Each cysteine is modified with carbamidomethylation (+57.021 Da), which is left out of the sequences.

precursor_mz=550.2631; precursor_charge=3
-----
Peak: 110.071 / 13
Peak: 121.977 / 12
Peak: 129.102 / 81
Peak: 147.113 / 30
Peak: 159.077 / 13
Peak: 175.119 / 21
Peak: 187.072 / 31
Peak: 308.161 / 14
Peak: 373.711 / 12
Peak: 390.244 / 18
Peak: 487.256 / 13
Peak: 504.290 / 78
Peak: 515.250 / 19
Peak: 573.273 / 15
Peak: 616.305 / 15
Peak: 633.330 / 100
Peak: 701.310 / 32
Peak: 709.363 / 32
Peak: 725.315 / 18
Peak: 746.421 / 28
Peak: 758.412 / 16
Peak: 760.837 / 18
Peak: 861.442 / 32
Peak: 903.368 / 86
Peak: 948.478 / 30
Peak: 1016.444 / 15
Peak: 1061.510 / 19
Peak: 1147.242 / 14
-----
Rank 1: KENGMPMDIVNTSGR (prob. 0.90)
Formula: C66H113N21O24S2; Mass error: -2.1 ppm; Backbone bonds with an ion: 5 of 14; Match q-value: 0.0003; Protein match: Neuroplastin (NPTN, Q9Y639); Position in protein: 274-288; Species: Homo sapiens; Observed mass: 1647.767 Da; Residues the ladder does not order: E2-M7, V10-G14
Fragment matches: 175.119 y1 | 308.161 y6-H2O^2+ | 373.711 y7^2+ | 616.305 y6-NH3 | 633.330 y6 | 746.421 y7 | 760.837 y14^2+ | 861.442 y8 | 903.368 b8 | 1016.444 b9

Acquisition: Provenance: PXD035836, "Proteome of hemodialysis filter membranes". The sample material stems from Homo sapiens. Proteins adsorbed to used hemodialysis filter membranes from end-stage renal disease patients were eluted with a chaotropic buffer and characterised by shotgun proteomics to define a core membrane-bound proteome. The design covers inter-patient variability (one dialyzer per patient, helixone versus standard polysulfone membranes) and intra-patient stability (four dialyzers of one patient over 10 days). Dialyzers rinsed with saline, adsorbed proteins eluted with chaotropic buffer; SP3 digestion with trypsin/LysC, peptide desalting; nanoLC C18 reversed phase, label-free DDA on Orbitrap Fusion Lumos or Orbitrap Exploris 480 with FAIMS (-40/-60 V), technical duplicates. The sample: material: hemodialysis membrane eluate; clinical group: end stage renal disease; treatment: hemodialysis; extract: chaotropic buffer elution; time: day 9; method: Orbitrap Exploris 480 with FAIMS. Proteins were subjected to digestion with trypsin. Fragmentation technique: HCD.